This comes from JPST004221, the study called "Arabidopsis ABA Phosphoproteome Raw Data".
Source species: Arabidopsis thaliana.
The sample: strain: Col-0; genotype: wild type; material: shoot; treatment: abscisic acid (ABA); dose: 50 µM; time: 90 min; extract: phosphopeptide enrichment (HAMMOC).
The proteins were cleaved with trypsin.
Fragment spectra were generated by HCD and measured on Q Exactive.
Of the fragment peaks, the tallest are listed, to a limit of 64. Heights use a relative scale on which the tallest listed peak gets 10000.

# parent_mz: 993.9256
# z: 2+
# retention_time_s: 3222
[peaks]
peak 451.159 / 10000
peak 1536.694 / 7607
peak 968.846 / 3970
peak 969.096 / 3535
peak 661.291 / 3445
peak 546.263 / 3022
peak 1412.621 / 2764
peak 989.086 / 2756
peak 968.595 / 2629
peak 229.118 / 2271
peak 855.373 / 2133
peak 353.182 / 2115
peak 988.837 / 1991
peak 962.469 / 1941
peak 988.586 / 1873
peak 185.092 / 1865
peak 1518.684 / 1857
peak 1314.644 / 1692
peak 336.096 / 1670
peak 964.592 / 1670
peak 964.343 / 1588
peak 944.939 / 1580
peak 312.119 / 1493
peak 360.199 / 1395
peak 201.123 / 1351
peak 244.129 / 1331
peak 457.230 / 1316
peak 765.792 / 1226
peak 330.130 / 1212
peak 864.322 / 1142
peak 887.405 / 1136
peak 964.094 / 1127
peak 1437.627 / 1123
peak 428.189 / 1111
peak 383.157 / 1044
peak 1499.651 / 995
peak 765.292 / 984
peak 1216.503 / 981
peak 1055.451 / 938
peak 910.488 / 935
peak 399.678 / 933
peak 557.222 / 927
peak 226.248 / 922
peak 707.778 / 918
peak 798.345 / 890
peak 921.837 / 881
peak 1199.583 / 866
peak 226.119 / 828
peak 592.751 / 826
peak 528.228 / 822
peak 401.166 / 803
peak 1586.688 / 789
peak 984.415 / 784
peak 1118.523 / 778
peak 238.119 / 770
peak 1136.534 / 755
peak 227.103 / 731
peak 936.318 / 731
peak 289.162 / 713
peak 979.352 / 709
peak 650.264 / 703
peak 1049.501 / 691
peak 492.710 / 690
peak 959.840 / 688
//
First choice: EEAASSPVSGAADHQVPAS[+79.9663]P
Certainty: high
Alternative assignments: nothing close
PTMs: phosphorylation on S19; Elemental formula: C79H124N23O35P; Share of listed intensity explained: 43%; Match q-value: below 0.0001; Neutral mass: 1985.837 Da; Order not shown by the fragments: E1-A3, P7-V8, S9-Q15, P17-P20
Ion assignments: y2-H3PO4 = 185.092 | int. VSG-H2O = 226.119 | int. VSG = 244.129 | b3-H2O = 312.119 | b3 = 330.130 | y3-H2O = 336.096 | y4-H3PO4 = 353.182 | b4-H2O = 383.157 | b4 = 401.166 | y4 = 451.159 | b6-H2O = 557.222 | b19-H3PO4^2 = 887.405 | precursor-H3PO4^2 = 944.939 | y12-H3PO4 = 1118.523 | y12 = 1216.503 | y14-H3PO4 = 1314.644 | y14 = 1412.621 | b15 = 1437.627 | y15 = 1499.651 | b16-H2O = 1518.684 | b16 = 1536.694 | y16 = 1586.688